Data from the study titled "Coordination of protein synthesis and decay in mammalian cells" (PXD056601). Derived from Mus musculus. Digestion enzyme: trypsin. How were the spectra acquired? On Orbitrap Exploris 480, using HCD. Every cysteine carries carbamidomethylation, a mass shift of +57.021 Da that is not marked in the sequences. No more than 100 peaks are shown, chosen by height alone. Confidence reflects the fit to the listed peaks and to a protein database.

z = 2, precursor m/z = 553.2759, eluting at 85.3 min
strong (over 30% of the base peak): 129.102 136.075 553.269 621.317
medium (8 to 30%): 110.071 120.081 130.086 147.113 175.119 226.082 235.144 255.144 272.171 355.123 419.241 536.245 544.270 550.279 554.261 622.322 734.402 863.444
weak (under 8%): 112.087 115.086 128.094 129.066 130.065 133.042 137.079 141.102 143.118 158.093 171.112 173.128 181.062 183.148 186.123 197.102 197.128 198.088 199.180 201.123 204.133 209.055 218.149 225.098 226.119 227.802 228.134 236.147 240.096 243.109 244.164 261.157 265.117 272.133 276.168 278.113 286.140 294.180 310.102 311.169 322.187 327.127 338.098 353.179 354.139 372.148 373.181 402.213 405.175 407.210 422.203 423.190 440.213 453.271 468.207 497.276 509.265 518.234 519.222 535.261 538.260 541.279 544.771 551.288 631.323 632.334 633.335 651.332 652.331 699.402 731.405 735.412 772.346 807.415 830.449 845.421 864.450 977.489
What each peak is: [(175.119, "y1"), (272.171, "y2"), (419.241, "y3"), (550.279, "y4"), (621.317, "y5"), (734.402, "y6"), (863.444, "y7"), (977.489, "y8"), (243.109, "b2"), (372.148, "b3"), (158.093, "y1-NH3"), (255.144, "y2-NH3"), (402.213, "y3-NH3"), (225.098, "b2-H2O"), (226.082, "b2-NH3"), (354.139, "b3-H2O"), (355.123, "b3-NH3"), (468.207, "b4-NH3"), (538.260, "b5-H2O"), (544.270, "precursor-H2O 2+"), (112.087, "imm R-NH3"), (120.081, "imm F"), (544.771, "precursor-H2O 2+ 13C"), (551.288, "y4 13C"), (622.322, "y5 13C"), (864.450, "y7 13C")]
Rank 1: QNEIAMFPR (99%)
Calculated monoisotopic mass: 1104.5386 Da | Precursor error: -1.2 ppm | Explained intensity: 37% | Cleavages seen: 8 of 8 | Observed mass: 1104.537 Da | Order taken from the database: none